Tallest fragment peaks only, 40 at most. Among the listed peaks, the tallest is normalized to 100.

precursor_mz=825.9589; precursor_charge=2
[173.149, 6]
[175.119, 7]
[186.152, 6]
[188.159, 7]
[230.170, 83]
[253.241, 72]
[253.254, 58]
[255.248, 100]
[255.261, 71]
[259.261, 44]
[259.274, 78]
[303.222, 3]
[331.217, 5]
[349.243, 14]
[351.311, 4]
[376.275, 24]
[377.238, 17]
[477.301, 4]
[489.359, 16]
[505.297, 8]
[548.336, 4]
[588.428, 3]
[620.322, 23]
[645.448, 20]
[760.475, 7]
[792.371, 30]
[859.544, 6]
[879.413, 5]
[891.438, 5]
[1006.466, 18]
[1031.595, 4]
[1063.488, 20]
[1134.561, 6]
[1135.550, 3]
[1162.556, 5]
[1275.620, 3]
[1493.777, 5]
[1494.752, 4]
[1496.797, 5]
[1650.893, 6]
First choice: (tmt)-FQDGDVDGVIK(tmt) 99%
Formula: C68[13C]8H121N15[15N]2O23 | Precursor error: +0.1 ppm | Explained intensity: 38% | Cleavages seen: 9 of 10 | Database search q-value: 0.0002 | Species: Mytilus galloprovincialis | Precursor neutral mass: 1649.903 Da
Fragment assignments: intact tag = 230.170, a(1) = 349.243, y(1) = 376.275, b(1) = 377.238, a(2) = 477.301, y(2) = 489.359, b(2) = 505.297, y(3) = 588.428, b(3) = 620.322, y(4) = 645.448, y(5) = 760.475, b(5) = 792.371, y(6) = 859.544, b(6) = 891.438, b(7) = 1006.466, y(8) = 1031.595, b(8) = 1063.488, a(9) = 1134.561, b(9) = 1162.556

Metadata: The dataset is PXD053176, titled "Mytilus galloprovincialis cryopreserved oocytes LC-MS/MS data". The sample comes from Mytilus galloprovincialis. Sample conditions: material: oocytes; multiplexed conditions: seawater control, DMSO 1.5 M, ethylene glycol 1.5 M, each cryoprotectant with flash freezing or monitored slow freezing; fraction: 3. Digestion enzyme: trypsin. MS instrument: LTQ Orbitrap Elite.